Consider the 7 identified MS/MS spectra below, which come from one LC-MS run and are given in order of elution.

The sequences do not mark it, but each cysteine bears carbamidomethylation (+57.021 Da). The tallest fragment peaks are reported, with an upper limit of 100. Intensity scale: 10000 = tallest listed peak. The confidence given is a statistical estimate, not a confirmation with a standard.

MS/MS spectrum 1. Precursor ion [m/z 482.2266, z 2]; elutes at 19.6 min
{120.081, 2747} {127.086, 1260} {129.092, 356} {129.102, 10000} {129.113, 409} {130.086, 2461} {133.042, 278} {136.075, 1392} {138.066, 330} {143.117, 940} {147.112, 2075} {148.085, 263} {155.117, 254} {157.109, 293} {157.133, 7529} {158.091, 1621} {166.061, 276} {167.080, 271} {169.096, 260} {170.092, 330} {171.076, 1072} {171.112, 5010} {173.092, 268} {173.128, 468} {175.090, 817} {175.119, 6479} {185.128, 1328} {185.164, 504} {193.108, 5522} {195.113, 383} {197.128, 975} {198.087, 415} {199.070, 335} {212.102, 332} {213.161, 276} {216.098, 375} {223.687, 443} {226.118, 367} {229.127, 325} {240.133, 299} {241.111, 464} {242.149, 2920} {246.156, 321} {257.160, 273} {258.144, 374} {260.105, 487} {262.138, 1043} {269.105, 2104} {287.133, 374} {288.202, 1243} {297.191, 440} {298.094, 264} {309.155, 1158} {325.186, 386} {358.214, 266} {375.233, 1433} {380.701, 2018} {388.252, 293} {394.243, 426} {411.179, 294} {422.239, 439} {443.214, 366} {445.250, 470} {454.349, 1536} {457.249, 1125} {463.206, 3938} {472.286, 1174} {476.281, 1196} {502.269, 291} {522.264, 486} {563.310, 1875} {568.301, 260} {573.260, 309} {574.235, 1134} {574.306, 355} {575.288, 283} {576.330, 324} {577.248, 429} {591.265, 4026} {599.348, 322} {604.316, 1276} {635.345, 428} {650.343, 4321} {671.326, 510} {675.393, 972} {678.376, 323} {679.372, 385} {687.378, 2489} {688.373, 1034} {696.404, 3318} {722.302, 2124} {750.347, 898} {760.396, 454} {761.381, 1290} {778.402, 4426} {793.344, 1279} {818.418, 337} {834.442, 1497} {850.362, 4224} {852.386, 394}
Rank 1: LGAMQGCAR [very high]
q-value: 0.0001
Fragment annotation: 129.113: immonium R, 133.042: immonium C(cam), 143.117: a2, 157.109: y1-H2O, 158.091: y1-NH3, 171.112: b2, 175.119: y1, 229.127: y2-NH3, 242.149: b3, 246.156: y2, 260.105: int(GAM), 463.206: y4, 574.235: y5-NH3, 591.265: y5, 722.302: y6, 793.344: y7, 850.362: y8
Likely interfering peptide: AIQSSTSIR, 2+, precursor 481.76. Ions: 185.128: b2, 288.202: y2, 375.233: y3, 476.281: y4, 563.310: y5, 650.343: y6, 778.402: y7

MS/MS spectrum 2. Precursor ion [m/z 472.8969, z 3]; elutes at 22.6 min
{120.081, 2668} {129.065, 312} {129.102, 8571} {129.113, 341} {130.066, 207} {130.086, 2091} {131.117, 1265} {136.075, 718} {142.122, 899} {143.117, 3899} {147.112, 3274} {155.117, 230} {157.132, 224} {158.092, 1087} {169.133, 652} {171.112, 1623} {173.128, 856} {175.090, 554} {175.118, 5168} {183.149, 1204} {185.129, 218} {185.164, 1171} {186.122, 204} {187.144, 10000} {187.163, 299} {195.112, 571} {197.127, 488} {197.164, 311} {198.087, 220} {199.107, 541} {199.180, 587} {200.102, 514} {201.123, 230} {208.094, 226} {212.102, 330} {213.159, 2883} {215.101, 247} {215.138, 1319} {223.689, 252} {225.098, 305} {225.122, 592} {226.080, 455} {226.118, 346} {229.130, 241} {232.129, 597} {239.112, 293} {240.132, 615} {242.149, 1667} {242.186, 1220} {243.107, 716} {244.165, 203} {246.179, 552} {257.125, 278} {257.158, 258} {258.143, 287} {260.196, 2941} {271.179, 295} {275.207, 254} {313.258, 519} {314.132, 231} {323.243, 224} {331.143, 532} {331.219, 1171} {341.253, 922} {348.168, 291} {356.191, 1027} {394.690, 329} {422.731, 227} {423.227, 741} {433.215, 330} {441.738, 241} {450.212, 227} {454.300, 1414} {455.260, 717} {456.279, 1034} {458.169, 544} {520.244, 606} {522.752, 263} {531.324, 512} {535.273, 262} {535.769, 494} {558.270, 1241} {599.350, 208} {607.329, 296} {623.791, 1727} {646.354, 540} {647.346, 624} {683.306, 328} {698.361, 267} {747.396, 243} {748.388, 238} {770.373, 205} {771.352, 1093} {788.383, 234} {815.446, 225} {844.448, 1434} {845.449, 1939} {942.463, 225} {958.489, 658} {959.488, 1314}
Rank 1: AVMAQQPNMDRR [very high]
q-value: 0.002
Fragment annotation: 129.113: immonium R, 143.117: a2, 158.092: y1-NH3, 171.112: b2, 175.118: y1, 331.219: y2, 394.690: y6++, 450.212: y7-NH3++, 522.752: y8++, 558.270: y9++, 623.791: y10++, 770.373: y6-H2O, 771.352: y6-NH3, 788.383: y6

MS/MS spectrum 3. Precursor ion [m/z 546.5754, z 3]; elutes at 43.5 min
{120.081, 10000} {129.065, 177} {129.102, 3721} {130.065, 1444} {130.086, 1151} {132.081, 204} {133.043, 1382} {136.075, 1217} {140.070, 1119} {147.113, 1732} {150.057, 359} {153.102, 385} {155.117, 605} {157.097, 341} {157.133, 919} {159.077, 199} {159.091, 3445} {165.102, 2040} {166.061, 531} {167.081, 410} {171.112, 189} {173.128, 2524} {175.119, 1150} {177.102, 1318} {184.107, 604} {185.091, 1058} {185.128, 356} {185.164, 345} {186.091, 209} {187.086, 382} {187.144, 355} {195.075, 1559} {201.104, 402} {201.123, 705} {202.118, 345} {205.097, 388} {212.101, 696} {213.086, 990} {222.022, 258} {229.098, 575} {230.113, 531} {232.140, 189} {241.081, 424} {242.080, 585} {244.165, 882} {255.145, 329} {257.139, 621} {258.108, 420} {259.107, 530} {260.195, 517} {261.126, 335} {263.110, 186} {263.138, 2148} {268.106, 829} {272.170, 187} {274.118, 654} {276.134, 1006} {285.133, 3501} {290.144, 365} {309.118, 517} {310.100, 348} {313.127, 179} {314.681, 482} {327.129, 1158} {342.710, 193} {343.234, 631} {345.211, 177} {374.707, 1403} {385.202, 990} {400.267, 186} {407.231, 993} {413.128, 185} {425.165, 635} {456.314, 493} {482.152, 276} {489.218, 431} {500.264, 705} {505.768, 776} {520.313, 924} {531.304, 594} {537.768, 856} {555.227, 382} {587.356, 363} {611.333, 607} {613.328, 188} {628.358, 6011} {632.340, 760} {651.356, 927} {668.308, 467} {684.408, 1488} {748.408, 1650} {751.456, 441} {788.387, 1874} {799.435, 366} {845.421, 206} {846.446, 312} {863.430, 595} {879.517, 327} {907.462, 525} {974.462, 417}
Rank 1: FQEDGSWCPMRPK [very high]
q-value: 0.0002
Fragment annotation: 120.081: immonium F, 129.102: y1-H2O, 130.086: y1-NH3, 133.043: immonium C(cam), 147.113: y1, 159.091: immonium W, 244.165: y2, 259.107: b2-NH3, 276.134: b2, 314.681: y5++, 385.202: int(PMR), 400.267: y3, 531.304: y4, 611.333: y5-NH3, 628.358: y5, 788.387: y6, 974.462: y7

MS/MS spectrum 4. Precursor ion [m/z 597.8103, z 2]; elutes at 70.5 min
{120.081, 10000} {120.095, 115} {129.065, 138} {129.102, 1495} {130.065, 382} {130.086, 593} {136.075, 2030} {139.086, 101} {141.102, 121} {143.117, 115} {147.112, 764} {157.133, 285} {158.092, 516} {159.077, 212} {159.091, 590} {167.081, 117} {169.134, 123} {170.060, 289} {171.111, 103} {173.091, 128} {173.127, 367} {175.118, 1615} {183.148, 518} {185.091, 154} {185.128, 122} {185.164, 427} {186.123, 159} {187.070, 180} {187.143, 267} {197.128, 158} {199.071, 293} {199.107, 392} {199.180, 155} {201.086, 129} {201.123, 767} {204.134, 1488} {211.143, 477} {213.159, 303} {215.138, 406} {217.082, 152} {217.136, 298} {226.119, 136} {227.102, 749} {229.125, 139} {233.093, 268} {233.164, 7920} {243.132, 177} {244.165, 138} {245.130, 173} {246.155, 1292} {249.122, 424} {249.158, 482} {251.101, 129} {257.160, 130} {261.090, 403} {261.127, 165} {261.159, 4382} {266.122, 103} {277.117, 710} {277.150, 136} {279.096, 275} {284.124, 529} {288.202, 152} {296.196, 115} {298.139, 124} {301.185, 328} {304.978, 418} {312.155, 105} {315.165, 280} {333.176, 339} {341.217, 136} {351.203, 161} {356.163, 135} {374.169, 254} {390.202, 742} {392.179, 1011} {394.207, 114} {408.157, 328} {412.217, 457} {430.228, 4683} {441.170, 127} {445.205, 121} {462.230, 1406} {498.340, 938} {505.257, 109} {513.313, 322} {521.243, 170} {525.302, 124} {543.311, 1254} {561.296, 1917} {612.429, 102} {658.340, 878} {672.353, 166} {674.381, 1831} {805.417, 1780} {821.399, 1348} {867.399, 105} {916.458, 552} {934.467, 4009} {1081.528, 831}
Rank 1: LFEMLVSEAR [very high]
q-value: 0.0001
Fragment annotation: 120.081: immonium F, 158.092: y1-NH3, 173.091: int(EA-CO), 175.118: y1, 185.164: int(LV-CO), 199.071: int(SE-H2O), 201.086: int(EA), 213.159: int(LV), 217.082: int(SE), 217.136: int(ML-CO), 229.125: y2-NH3, 233.093: int(EM-CO), 233.164: a2, 245.130: int(ML), 246.155: y2, 249.122: int(FE-CO), 261.090: int(EM), 261.159: b2, 277.117: int(FE), 390.202: b3, 394.207: y7-H2O++, 408.157: int(FEM), 445.205: y4-NH3, 462.230: y4, 521.243: b4, 561.296: y5, 674.381: y6, 805.417: y7, 916.458: y8-H2O, 934.467: y8, 1081.528: y9
Likely interfering peptide: LFLYDLPEGK, 2+, precursor 597.82. Ions: 147.112: y1, 204.134: y2, 333.176: y3, 430.228: y4, 543.311: y5, 658.340: y6, 821.399: y7

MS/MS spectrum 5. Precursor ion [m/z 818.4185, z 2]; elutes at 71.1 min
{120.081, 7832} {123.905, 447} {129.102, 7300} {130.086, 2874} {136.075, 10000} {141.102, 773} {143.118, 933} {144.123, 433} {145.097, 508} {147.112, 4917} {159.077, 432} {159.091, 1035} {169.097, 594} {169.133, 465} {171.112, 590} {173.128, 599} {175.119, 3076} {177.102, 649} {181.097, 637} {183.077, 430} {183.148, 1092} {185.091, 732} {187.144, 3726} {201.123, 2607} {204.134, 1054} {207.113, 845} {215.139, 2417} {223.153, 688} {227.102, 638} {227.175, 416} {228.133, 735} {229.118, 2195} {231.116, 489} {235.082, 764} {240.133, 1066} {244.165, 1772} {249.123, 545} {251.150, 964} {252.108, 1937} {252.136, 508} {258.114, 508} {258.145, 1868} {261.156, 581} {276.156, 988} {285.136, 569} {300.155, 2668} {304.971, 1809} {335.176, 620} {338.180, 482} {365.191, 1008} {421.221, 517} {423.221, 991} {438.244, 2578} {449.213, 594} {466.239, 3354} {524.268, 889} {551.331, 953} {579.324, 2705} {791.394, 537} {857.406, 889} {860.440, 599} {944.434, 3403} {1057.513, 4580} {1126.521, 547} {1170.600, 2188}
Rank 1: TLNHLISGFETFEK [very high]
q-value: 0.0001
Fragment annotation: 120.081: immonium F, 129.102: y1-H2O, 130.086: y1-NH3, 147.112: y1, 173.128: int(IS-CO), 187.144: a2, 201.123: int(IS), 215.139: b2, 223.153: int(HL-CO), 227.175: int(LI), 228.133: int(LN), 249.123: int(TF), 251.150: int(HL), 252.108: int(NH), 258.145: y2-H2O, 276.156: y2, 365.191: int(LNH), 423.221: y3, 438.244: a4, 449.213: b4-NH3, 466.239: b4, 524.268: y4, 551.331: a5, 579.324: b5, 857.406: y7, 944.434: y8, 1057.513: y9, 1170.600: y10

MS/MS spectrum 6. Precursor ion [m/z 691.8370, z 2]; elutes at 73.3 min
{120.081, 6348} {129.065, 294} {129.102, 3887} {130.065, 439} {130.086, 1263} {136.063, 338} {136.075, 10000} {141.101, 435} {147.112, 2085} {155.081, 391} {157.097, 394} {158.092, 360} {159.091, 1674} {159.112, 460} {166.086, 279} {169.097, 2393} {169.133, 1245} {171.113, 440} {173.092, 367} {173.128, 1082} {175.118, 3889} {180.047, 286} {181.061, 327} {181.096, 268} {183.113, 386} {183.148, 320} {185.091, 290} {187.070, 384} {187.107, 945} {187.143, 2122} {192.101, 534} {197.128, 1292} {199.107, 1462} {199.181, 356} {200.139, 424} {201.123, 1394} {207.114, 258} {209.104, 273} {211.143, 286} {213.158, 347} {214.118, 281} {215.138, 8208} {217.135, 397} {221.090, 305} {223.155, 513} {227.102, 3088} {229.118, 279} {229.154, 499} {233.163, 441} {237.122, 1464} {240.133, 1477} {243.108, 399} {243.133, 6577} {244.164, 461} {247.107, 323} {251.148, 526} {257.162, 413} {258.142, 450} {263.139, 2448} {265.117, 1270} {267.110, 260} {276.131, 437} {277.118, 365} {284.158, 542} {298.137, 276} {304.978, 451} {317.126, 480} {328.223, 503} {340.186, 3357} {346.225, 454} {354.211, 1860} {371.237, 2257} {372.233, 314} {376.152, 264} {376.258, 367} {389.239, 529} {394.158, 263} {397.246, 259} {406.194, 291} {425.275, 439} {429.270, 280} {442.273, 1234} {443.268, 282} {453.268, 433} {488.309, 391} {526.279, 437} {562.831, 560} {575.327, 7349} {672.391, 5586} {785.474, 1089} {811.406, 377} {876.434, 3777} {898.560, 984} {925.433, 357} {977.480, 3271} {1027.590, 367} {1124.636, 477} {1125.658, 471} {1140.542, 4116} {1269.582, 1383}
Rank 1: IEYTWDGFPVR [very high]
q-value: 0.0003
Fragment annotation: 120.081: immonium F, 136.075: immonium Y, 158.092: y1-NH3, 159.091: immonium W, 169.133: int(PV-CO), 175.118: y1, 197.128: int(PV), 215.138: a2, 237.122: int(YT-CO), 243.133: b2, 247.107: int(YT-H2O), 257.162: y2-NH3, 265.117: int(YT), 354.211: y3-NH3, 371.237: y3, 394.158: int(EYT), 406.194: b3, 575.327: y5, 876.434: y7, 977.480: y8, 1140.542: y9, 1269.582: y10

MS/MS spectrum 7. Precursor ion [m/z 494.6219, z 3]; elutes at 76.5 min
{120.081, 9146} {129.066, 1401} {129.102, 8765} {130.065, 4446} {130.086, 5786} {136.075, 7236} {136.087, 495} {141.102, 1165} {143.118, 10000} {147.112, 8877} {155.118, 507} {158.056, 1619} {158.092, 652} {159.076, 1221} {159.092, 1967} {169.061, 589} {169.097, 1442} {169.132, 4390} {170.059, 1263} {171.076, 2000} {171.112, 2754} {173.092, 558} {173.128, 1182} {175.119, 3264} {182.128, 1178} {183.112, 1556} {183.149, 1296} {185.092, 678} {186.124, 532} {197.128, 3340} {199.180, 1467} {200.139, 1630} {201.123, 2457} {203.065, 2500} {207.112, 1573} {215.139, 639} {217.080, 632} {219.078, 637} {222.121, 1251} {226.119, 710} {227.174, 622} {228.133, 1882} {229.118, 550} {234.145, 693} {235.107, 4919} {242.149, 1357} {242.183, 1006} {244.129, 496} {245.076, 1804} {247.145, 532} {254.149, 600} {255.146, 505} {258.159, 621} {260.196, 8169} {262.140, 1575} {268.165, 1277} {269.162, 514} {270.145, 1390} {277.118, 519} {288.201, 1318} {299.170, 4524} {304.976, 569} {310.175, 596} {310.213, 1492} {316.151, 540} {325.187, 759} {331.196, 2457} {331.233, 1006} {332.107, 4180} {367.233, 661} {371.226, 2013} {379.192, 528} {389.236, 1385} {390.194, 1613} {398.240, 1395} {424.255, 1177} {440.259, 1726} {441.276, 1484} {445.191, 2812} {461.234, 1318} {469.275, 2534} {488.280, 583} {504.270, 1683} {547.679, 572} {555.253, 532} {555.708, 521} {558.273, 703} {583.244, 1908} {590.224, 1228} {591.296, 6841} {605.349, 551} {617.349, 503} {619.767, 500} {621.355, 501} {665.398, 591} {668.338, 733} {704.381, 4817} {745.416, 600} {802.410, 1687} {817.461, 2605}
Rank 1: GLQVAPVLLSDELK [very high]
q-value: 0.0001
Fragment annotation: 129.102: y1-H2O, 130.086: y1-NH3, 143.118: a2, 147.112: y1, 171.112: b2, 242.183: y2-H2O, 260.196: y2, 268.165: int(VAP), 299.170: b3, 310.213: int(PVL), 316.151: int(LSD), 332.107: int(SDE), 367.233: int(VAPV), 371.226: y3-H2O, 389.236: y3, 398.240: b4, 445.191: int(LSDE), 469.275: b5, 504.270: y4, 591.296: y5, 665.398: b7, 704.381: y6, 817.461: y7

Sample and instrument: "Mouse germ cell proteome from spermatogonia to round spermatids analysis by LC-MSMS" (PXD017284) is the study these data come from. This sample is of Mus musculus origin. Experimental condition: material: male germ cells; fraction: fraction 3. Proteins were cut into peptides with trypsin. Measured on Q Exactive HF (HCD).